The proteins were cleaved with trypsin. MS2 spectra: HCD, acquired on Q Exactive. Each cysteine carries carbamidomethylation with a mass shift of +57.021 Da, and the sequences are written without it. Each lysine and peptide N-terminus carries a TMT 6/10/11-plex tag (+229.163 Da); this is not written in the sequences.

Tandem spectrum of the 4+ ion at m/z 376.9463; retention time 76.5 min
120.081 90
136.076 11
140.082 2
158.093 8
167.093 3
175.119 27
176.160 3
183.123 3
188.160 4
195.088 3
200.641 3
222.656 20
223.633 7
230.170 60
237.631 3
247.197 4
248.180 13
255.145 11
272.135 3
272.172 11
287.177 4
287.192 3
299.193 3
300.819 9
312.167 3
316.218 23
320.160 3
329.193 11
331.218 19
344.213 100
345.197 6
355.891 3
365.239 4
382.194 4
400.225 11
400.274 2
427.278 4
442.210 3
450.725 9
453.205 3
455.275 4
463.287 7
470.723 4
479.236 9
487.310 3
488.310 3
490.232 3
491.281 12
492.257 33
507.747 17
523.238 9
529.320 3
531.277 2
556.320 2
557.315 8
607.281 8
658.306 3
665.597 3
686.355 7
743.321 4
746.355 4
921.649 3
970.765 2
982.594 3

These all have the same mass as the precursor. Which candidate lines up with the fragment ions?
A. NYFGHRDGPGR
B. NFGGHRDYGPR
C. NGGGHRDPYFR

B. The number of matched b and y ions is 3 for A, 12 for B and 2 for C.

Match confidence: 99%
Marked peaks:
175.119  y1
272.172  y2
329.193  y3
492.257  y4
607.281  y5
382.194  y6^2
450.725  y7^2
300.819  y7^3
479.236  y8^2
507.747  y9^2
344.213  b1
491.281  b2
158.093  y1-NH3
255.145  y2-NH3
312.167  y3-NH3
746.355  y6-NH3
442.210  y7-NH3^2
470.723  y8-NH3^2
531.277  b3-NH3
316.218  a1
463.287  a2
167.093  internal-GH-CO
195.088  internal-GH
272.135  internal-RD
120.081  immonium F
136.076  immonium Y
230.170  whole tag